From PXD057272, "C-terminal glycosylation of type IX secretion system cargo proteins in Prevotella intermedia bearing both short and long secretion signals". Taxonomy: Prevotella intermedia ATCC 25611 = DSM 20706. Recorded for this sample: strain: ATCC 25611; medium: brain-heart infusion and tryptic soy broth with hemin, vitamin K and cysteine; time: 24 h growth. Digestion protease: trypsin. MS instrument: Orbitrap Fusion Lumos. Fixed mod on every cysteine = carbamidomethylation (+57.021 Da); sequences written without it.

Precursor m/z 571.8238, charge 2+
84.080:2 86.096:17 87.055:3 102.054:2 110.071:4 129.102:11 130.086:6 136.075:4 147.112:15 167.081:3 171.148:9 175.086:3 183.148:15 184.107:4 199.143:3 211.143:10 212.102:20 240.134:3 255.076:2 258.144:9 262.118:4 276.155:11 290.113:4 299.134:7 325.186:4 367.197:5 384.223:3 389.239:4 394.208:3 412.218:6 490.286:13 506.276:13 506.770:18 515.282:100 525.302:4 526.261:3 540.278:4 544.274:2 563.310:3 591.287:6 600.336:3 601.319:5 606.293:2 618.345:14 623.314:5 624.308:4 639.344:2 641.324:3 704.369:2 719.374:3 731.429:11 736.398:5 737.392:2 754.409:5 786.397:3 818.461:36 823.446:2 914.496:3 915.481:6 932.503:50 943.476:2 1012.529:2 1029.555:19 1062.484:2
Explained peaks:
ion	m/z
y1	147.112
y2	276.155
y3	389.239
y4	490.286
y5	618.345
y6	731.429
y7	818.461
y8	932.503
y9	1029.555
y9^2	515.282
b2	211.143
b3	325.186
b4	412.218
b5	525.302
b7	754.409
y1-H2O	129.102
y1-NH3	130.086
y2-H2O	258.144
y5-H2O	600.336
y5-NH3	601.319
y8-H2O	914.496
y8-NH3	915.481
y9-NH3	1012.529
y9-H2O^2	506.276
y9-NH3^2	506.770
b4-H2O	394.208
b7-H2O	736.398
a2	183.148
a4	384.223
prec-NH3^2	563.310
internal PN-CO	184.107
internal PN	212.102
internal PNS	299.134
internal PNSLQ	540.278
internal PNSLQT	641.324
K-NH3 immonium	84.080
L/I immonium	86.096
N immonium	87.055
E immonium	102.054
Proposed sequence: LPNSLQTIEK
Probability correct: 99%
Runners-up: none found
Precursor error: -1.1 ppm
Explained intensity: 85%
Cleavages seen: 9 of 9
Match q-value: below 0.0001
Observed mass: 1141.633 Da
Stretches of unproven order: none